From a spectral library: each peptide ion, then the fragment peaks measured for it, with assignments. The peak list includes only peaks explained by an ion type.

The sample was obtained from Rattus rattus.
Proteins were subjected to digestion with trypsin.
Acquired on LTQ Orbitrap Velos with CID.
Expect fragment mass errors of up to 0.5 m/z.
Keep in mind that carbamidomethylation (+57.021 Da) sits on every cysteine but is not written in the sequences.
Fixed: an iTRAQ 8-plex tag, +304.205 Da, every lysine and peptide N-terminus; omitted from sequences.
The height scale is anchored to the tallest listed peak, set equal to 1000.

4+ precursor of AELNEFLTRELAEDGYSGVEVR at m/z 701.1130
274.2;104 <y2>
323.8;44 <y6++>
403.3;192 <y3>
404.3;46 <y3 isotope>
502.3;177 <y4>
503.3;54 <y4 isotope>
505.3;57 <b2>
559.3;852 <y5>
560.3;162 <y5 isotope>
646.4;895 <y6>
647.4;275 <y6 isotope>
754.7;253 <b10++>
790.4;48 <y14++>
809.5;131 <y7>
811.2;1000 <b11++>
846.7;739 <b12++>
861.6;72 <b5>
866.4;97 <y8>
867.5;57 <y8 isotope>
911.2;433 <b13++>
968.5;88 <b14++>
981.5;63 <y9>
997.3;863 <b15++>
1008.6;45 <b6>
1078.7;140 <b16++>
Match confidence: near certain, 99%

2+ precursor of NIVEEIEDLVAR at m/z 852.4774
419.3;928 <b1>
420.3;159 <b1 isotope>
458.4;835 <y4>
459.4;172 <y4 isotope>
504.4;318 <a2>
532.3;532 <b2>
533.4;124 <b2 isotope>
573.4;278 <y5>
631.5;462 <b3>
632.4;94 <b3 isotope>
702.5;214 <y6>
760.5;410 <b4>
761.6;81 <b4 isotope>
815.5;440 <y7>
816.5;110 <y7 isotope>
889.6;378 <b5>
890.6;136 <b5 isotope>
926.5;111 <y8-H2O>
927.6;59 <y8-H2O isotope>
944.6;409 <y8>
945.6;164 <y8 isotope>
1002.7;185 <b6>
1003.7;83 <b6 isotope>
1055.7;133 <y9-H2O>
1073.6;740 <y9>
1074.6;306 <y9 isotope>
1131.6;170 <b7>
1132.7;99 <b7 isotope>
1172.6;1000 <y10>
1173.6;503 <y10 isotope>
1229.6;95 <b8-NH3>
1246.7;718 <b8>
1247.6;341 <b8 isotope>
1285.7;535 <y11>
1286.7;283 <y11 isotope>
1359.7;103 <b9>
1360.7;81 <b9 isotope>
1458.9;102 <b10>
1459.9;71 <b10 isotope>
Match confidence: near certain, 99%

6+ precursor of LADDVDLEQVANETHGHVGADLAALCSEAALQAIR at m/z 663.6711
288.3;435 <y2>
359.3;559 <y3>
360.3;146 <y3 isotope>
418.3;209 <b1>
487.4;1000 <y4>
488.3;291 <y4 isotope>
560.1;332 <y10++>
600.4;688 <y5>
601.4;205 <y5 isotope>
616.5;179 <y11++>
671.5;517 <y6>
672.5;162 <y6 isotope>
719.5;421 <b4>
720.5;90 <b4 isotope>
742.5;339 <y7>
743.5;210 <y7 isotope>
800.5;90 <b5-H2O>
818.7;172 <b5>
854.6;134 <y8-NH3>
869.1;679 <b22+++>
871.6;125 <y8>
916.2;707 <b24+++>
933.6;210 <b6>
934.5;108 <b6 isotope>
958.5;255 <y9>
959.7;109 <y9 isotope>
Match confidence: near certain, 99%

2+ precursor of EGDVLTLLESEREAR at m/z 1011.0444
357.3;1000 <y3-H2O>
358.3;343 <y3-H2O isotope>
375.4;827 <y3>
434.3;274 <b1>
531.3;94 <y4>
606.4;789 <b3>
687.5;97 <b4-H2O>
705.3;315 <b4>
706.2;101 <b4 isotope>
729.5;120 <y6-H2O>
730.5;121 <y6-NH3>
747.5;363 <y6>
818.6;178 <b5>
876.6;94 <y7>
901.5;154 <b6-H2O>
1014.7;114 <b7-H2O>
1032.7;72 <b7>
1085.6;85 <y9-NH3>
1145.8;166 <b8>
1186.7;214 <y10-NH3>
1203.7;69 <y10>
1274.8;161 <b9>
1397.8;113 <y12-H2O>
1399.0;196 <y12-NH3>
1399.9;77 <y12-NH3 isotope>
1415.9;261 <y12>
1416.9;261 <y12 isotope>
1587.9;143 <y14>
1776.0;86 <b13>
Match confidence: near certain, 99%

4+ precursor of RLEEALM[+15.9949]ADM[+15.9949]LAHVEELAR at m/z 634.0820
359.3;119 <y3>
427.5;321 <y7++>
452.5;197 <b5++>
461.4;151 <b1>
463.0;114 <y8++>
488.3;191 <y4>
508.9;292 <b6++>
593.0;260 <y10++>
599.4;149 <y5-H2O>
675.6;490 <b9++ or a3>
716.6;1000 <y6>
717.6;509 <y6 isotope>
748.8;227 <b10++>
759.7;110 <y13++>
805.7;199 <b11++>
832.6;62 <b4>
841.2;179 <b12++>
853.6;511 <y7>
854.6;229 <y7 isotope>
903.7;81 <b5>
924.6;176 <y8>
925.6;86 <y8 isotope>
1016.8;86 <b6>
Match confidence: near certain, 99%

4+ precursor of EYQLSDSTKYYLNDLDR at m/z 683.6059
290.2;134 <y2>
403.4;103 <y3>
434.3;638 <b1>
518.3;282 <y4>
614.4;157 <y5-H2O>
632.4;816 <y5>
633.4;189 <y5 isotope>
725.5;1000 <b3>
726.5;440 <b3 isotope>
745.5;653 <y6>
746.5;234 <y6 isotope>
838.6;326 <b4>
839.6;113 <b4 isotope>
908.5;269 <y7>
909.6;148 <y7 isotope>
1071.6;211 <y8>
1072.6;135 <y8 isotope>
Match confidence: near certain, 99%